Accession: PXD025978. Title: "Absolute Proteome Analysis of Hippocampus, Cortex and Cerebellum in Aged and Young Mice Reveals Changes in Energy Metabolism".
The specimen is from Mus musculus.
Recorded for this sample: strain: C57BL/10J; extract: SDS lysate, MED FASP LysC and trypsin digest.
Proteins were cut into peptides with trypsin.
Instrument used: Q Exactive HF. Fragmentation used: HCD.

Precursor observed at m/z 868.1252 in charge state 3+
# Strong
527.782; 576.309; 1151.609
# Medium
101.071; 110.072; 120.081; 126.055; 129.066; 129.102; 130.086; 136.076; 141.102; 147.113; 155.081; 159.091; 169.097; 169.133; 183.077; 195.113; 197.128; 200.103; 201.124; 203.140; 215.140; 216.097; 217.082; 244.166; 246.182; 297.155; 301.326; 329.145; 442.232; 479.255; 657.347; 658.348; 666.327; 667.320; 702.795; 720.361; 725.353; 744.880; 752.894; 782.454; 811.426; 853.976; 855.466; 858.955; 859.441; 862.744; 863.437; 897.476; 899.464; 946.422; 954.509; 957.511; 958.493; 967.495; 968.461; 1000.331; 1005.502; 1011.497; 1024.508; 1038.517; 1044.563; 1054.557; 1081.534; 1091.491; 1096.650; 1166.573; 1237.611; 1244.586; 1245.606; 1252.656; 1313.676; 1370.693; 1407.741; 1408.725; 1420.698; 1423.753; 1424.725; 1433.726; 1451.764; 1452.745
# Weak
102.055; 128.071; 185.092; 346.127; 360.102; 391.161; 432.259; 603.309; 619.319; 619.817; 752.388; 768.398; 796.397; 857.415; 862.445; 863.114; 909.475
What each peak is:
* 101.071 = imm(Q)
* 102.055 = imm(E)
* 129.102 = y(1)-H2O
* 130.086 = y(1)-NH3
* 147.113 = y(1)
* 155.081 = internal-GP
* 159.091 = imm(W)
* 183.077 = b(2)-NH3
* 195.113 = internal-PP
* 197.128 = internal-LT-H2O
* 200.103 = b(2)
* 215.140 = internal-LT
* 246.182 = y(2)
* 329.145 = b(3)
* 432.259 = y(3)
* 442.232 = b(4)
* 479.255 = y(8)²⁺
* 527.782 = y(9)²⁺
* 576.309 = y(10)²⁺
* 619.319 = b(12)²⁺
* 619.817 = b(12)²⁺ M+1
* 658.348 = y(5)
* 782.454 = b(7)
* 862.445 = precursor-NH3³⁺
* 863.437 = b(17)-NH3²⁺
* 897.476 = b(8)
* 954.509 = b(9)
* 957.511 = y(8)
* 1024.508 = y(19)²⁺
* 1054.557 = y(9)
* 1151.609 = y(10)
* 1166.573 = b(11)
* 1237.611 = b(12)
* 1252.656 = y(11)
* 1423.753 = a(14)
* 1433.726 = b(14)-H2O
* 1451.764 = b(14)
Top hit: AQEILARDGPN(+0.98)ALTPPPTTPEWVK
Assignment confidence: 0.98
Mods: deamidation on N11; Molecular formula: C117H184N30O37; Explained intensity: 54%; Bond coverage: 17 of 23